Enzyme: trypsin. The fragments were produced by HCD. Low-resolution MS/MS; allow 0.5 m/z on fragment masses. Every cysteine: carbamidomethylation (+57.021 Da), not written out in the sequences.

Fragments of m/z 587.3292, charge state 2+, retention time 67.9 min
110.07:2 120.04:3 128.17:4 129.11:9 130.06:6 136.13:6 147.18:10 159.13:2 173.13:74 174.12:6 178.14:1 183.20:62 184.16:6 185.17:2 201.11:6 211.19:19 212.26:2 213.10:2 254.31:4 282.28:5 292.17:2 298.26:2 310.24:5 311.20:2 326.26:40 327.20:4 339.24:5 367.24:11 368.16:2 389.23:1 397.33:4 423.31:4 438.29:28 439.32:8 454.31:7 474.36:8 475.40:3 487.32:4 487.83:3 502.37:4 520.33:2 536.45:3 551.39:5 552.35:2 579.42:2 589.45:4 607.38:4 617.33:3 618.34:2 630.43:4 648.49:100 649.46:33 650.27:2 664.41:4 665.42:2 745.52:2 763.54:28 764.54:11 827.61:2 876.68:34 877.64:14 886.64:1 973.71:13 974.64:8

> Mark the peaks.
129.11 (y1-H2O), 136.13 (Y immonium), 147.18 (y1), 173.13 (a2), 183.20 (b2-H2O), 201.11 (b2), 292.17 (y2-H2O), 298.26 (b3), 310.24 (y2), 367.24 (y3), 368.16 (y3 iso1), 438.29 (y4), 439.32 (y4 iso1), 487.32 (y9^2+), 551.39 (y5), 552.35 (y5 iso1), 630.43 (y6-H2O), 648.49 (y6), 649.46 (y6 iso1), 745.52 (y7-H2O), 763.54 (y7), 764.54 (y7 iso1), 876.68 (y8), 877.64 (y8 iso1), 973.71 (y9), 974.64 (y9 iso1)

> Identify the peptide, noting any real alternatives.
SIPLDPIAGYK 0.99

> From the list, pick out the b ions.
b2 and b3.

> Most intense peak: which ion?
What appears at m/z 648.49 is y6, namely the last 6 residues (PIAGYK), charge 1+.

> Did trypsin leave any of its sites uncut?
No.

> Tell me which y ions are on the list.
y1, y2, y3, y4, y5, y6, y7, y8 and y9.